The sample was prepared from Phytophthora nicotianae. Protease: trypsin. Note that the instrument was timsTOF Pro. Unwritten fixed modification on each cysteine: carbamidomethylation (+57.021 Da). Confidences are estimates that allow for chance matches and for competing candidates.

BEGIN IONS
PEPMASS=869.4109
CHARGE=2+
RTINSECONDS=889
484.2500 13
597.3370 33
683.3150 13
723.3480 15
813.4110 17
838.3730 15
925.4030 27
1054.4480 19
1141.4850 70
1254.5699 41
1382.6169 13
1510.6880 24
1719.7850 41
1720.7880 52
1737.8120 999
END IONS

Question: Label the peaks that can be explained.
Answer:
  484.2500 b5
  597.3370 b6
  723.3480 y6
  813.4110 b8
  838.3730 y7
  925.4030 y8
  1054.4480 y9
  1141.4850 y10
  1254.5699 y11
  1382.6169 y12
  1510.6880 y13
  1737.8120 prec

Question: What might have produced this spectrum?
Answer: VGAQQLSESDANAEYR, 99%

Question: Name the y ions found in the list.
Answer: y6, y7, y8, y9, y10, y11, y12 and y13.

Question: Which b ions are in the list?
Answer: b5, b6 and b8.